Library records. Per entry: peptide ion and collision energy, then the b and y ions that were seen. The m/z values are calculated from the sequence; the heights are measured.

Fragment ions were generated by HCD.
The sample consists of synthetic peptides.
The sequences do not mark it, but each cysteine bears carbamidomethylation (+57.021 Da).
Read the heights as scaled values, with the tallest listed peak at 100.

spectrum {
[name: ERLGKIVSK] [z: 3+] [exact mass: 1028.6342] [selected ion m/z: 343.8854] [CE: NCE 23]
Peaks
147.113 / 33 = y1;
223.652 / 26 = y4++;
234.145 / 57 = y2;
286.151 / 9 = b2;
292.679 / 5 = b5++;
316.211 / 4 = y6++;
333.213 / 89 = y3;
349.221 / 43 = b6++;
398.756 / 7 = b7++;
442.272 / 21 = b8++;
446.297 / 46 = y4;
456.257 / 26 = b4;
584.352 / 100 = b5;
697.436 / 8 = b6
}

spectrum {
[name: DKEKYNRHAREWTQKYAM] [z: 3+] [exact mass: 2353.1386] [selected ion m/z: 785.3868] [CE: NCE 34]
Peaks
150.058 / 21 = y1;
221.095 / 29 = y2;
244.129 / 10 = b2;
373.172 / 8 = b3;
384.159 / 10 = y3;
512.254 / 6 = y4;
649.839 / 5 = b10++;
714.361 / 8 = b11++;
857.924 / 9 = b13++;
921.953 / 50 = b14++;
927.439 / 10 = y7;
986.001 / 100 = b15++;
991.494 / 9 = y15++;
1056.016 / 12 = y16++;
1067.532 / 18 = b16++
}

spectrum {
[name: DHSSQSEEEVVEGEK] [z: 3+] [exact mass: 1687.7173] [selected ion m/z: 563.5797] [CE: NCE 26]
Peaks
147.113 / 8 = y1;
253.093 / 9 = b2;
276.155 / 2 = y2;
278.112 / 3 = b5++;
281.148 / 5 = y5++;
321.628 / 6 = b6++;
330.682 / 7 = y6++;
333.177 / 33 = y3;
340.125 / 4 = b3;
386.149 / 6 = b7++;
395.203 / 2 = y7++;
427.157 / 6 = b4;
450.670 / 12 = b8++;
459.724 / 2 = y8++;
462.219 / 47 = y4;
515.191 / 17 = b9++;
555.216 / 38 = b5;
561.288 / 100 = y5;
564.726 / 6 = b10++;
614.260 / 3 = b11++;
642.248 / 29 = b6;
660.356 / 64 = y6;
771.290 / 39 = b7;
789.399 / 61 = y7;
918.441 / 57 = y8;
1029.376 / 41 = b9;
1047.484 / 5 = y9;
1128.444 / 10 = b10;
1134.516 / 3 = y10;
1227.512 / 2 = b11
}

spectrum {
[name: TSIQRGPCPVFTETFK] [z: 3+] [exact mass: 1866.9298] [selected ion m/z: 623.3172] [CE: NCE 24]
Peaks
147.113 / 4 = y1;
189.087 / 27 = b2;
293.669 / 1 = b5++;
294.181 / 2 = y2;
302.171 / 2 = b3;
322.180 / 1 = b6++;
370.706 / 2 = b7++;
386.697 / 2 = y6++;
395.229 / 4 = y3;
430.230 / 3 = b4;
450.721 / 34 = b8++;
484.758 / 41 = y8++;
499.248 / 6 = b9++;
524.271 / 2 = y4;
548.782 / 13 = b10++;
586.331 / 4 = b5;
613.300 / 7 = y10++;
622.316 / 4 = b11++;
625.319 / 12 = y5;
641.810 / 3 = y11++;
643.352 / 7 = b6;
719.861 / 23 = y12++;
772.388 / 44 = y6;
783.890 / 83 = y13++;
840.432 / 100 = y14++;
871.456 / 7 = y7;
883.948 / 30 = y15++;
900.436 / 21 = b8;
968.509 / 64 = y8;
1096.557 / 1 = b10;
1128.539 / 2 = y9
}

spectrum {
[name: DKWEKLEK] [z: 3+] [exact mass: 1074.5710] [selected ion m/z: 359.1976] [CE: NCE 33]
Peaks
147.113 / 99 = y1;
244.129 / 47 = b2;
259.171 / 6 = y4++;
276.155 / 64 = y2;
323.692 / 6 = y5++;
344.177 / 3 = b5++;
389.239 / 100 = y3;
400.719 / 6 = b6++;
416.732 / 51 = y6++;
430.208 / 34 = b3;
465.240 / 7 = b7++;
480.779 / 14 = y7++;
517.334 / 28 = y4;
559.251 / 18 = b4;
646.377 / 33 = y5;
687.346 / 9 = b5;
832.456 / 7 = y6
}

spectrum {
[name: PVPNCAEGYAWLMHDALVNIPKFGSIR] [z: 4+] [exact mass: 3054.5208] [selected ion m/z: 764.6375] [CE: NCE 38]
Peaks
175.119 / 13 = y1;
197.128 / 15 = b2;
288.203 / 2 = y2;
354.214 / 3 = y6++;
375.235 / 2 = y3;
402.740 / 14 = y7++;
432.257 / 14 = y4;
522.963 / 2 = y14+++;
568.255 / 11 = b5;
579.325 / 36 = y5;
657.898 / 2 = y12++;
707.420 / 13 = y6;
715.412 / 2 = y13++;
763.405 / 4 = y20+++;
783.941 / 8 = y14++;
804.473 / 100 = y7;
825.356 / 4 = b8;
849.461 / 3 = y15++;
894.438 / 4 = b24+++;
906.003 / 3 = y16++;
917.557 / 8 = y8;
988.419 / 2 = b9;
999.043 / 2 = y17++;
1031.600 / 21 = y9;
1034.562 / 2 = y18++;
1059.456 / 1 = b10;
1130.668 / 14 = y10;
1144.604 / 2 = y20++;
1243.752 / 7 = y11;
1245.536 / 1 = b11;
1314.789 / 10 = y12;
1429.816 / 8 = y13;
1566.875 / 4 = y14;
1697.916 / 3 = y15;
1811.000 / 1 = y16
}